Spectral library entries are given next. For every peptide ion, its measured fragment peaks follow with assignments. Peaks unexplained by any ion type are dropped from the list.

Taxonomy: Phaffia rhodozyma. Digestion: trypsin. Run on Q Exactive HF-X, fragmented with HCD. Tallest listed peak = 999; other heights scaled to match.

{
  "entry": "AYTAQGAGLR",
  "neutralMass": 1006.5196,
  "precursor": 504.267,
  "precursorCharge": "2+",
  "productMz": [136.076, 175.119, 207.113, 235.108, 318.144, 473.283, 584.313, 601.341, 672.379, 773.425],
  "y": [999, 369, 963, 335, 256, 640, 193, 549, 574, 962],
  "annotation": ["immonium Y", "y1", "a2", "b2", "b3-H2O", "y5", "y6-NH3", "y6", "y7", "y8"]
}
Match confidence: firm, 99%

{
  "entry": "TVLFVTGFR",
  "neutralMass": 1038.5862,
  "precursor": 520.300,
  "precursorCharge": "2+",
  "productMz": [120.081, 158.092, 173.128, 175.119, 201.123, 219.149, 233.165, 247.144, 261.160, 296.196, 305.161, 314.207, 360.228, 362.182, 379.208, 433.280, 443.265, 461.275, 463.229, 480.256, 562.297, 579.324, 726.393, 822.454, 839.477],
  "y": [87, 15, 999, 64, 589, 21, 137, 14, 106, 15, 15, 114, 17, 27, 69, 14, 13, 21, 44, 231, 13, 396, 526, 16, 736],
  "annotation": ["immonium F", "y1-NH3", "a2", "y1", "b2", "int FV-CO", "int LF-CO", "int FV", "int LF", "b3-H2O", "y2-NH3", "b3", "int VLF", "y3-NH3", "y3", "a4", "b4-H2O", "b4", "y4-NH3", "y4", "y5-NH3", "y5", "y6", "y7-NH3", "y7"]
}
Match confidence: firm, 99%

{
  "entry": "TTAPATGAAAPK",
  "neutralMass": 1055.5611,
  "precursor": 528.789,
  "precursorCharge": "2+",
  "productMz": [129.102, 130.086, 141.102, 147.113, 159.077, 169.097, 175.107, 185.092, 203.103, 244.166, 256.129, 270.145, 315.202, 383.216, 392.221, 398.202, 427.740, 469.240, 514.298, 615.346, 686.384, 783.436, 854.474],
  "y": [449, 180, 195, 66, 99, 264, 238, 999, 209, 284, 458, 89, 81, 244, 883, 73, 147, 138, 143, 353, 338, 886, 268],
  "annotation": ["y1-H2O", "y1-NH3", "int AP-CO", "y1", "int TG", "int AP", "a2", "b2-H2O", "b2", "y2", "b3-H2O", "int TAP", "y3", "y9-H2O^2", "y9^2", "int PATGA", "y10^2", "int PATGAA", "y6", "y7", "y8", "y9", "y10"]
}
Match confidence: firm, 99%